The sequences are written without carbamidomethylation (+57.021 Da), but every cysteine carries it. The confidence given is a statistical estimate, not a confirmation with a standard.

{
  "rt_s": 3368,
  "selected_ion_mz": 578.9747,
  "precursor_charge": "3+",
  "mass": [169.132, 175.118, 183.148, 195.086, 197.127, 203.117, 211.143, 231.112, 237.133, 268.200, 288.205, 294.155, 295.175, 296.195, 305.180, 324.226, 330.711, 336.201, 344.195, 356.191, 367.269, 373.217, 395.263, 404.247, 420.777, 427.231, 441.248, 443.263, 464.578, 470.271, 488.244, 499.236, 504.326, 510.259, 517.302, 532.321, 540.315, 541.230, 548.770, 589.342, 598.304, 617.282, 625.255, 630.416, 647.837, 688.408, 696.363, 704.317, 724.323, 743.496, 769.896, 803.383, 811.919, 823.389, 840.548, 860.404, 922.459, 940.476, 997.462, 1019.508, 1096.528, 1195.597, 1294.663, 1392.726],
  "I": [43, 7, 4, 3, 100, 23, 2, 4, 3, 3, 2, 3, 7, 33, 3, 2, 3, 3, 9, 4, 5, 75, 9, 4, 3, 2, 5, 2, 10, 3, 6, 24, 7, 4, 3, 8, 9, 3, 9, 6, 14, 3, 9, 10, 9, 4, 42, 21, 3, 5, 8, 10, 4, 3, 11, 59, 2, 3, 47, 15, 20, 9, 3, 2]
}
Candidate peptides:
- [+26.0157]-LGFPVVVHGVSEDPTR [85%]
Mass error: -4.5 ppm
Explained intensity: 80%
Bonds covered: 13 of 15
Ions assigned: 175.118 y1; 373.217 y3; 488.244 y4; 617.282 y5; 704.317 y6; 803.383 y7; 860.404 y8; 997.462 y9; 499.236 y9 2+; 1096.528 y10; 548.770 y10 2+; 1195.597 y11; 598.304 y11 2+; 1294.663 y12; 647.837 y12 2+; 696.363 y13 2+; 464.578 y13 3+; 769.896 y14 2+; 197.127 b2; 344.195 b3; 441.248 b4; 540.315 b5; 356.191 y3-NH3; 169.132 a2; 195.086 internal HG; 237.133 internal VH; 294.155 internal VHG; 296.195 internal PVV; 336.201 internal VVH; 395.263 internal PVVV; 443.263 internal FPVV; 532.321 internal PVVVH; 589.342 internal PVVVHG

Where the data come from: Digestion enzyme: trypsin. Mass spectrometer Orbitrap Fusion Lumos, fragmentation HCD.